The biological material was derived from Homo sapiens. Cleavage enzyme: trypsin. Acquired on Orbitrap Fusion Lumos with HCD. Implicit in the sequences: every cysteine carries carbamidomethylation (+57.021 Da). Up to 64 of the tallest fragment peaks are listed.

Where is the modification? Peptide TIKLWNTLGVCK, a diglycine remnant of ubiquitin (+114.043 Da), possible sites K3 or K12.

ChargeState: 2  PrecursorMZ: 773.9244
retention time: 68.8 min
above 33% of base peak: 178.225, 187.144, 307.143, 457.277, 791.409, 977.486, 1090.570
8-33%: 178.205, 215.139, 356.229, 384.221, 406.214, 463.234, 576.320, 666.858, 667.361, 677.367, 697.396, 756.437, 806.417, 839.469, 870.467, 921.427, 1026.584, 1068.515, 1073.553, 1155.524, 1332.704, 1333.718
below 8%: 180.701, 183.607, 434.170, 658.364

Modification site K3, peptide TIK[+114.0429]LWNTLGVCK. b3 at 457.277, y8 at 977.486 and y9 at 1090.570 will fit K3 but will not fit K12.

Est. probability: 0.99
Identified fragments: a2 187.144 | b2 215.139 | y2 307.143 | internal IK[+114.0429] 356.229 | y3 406.214 | b3 457.277 | y4 463.234 | y5 576.320 | y10++ 666.858 | y10++ isotope 667.361 | y6 677.367 | b5 756.437 | y7 791.409 | y8 977.486 | y9-NH3 1073.553 | y9 1090.570 | y10 1332.704 | y10 isotope 1333.718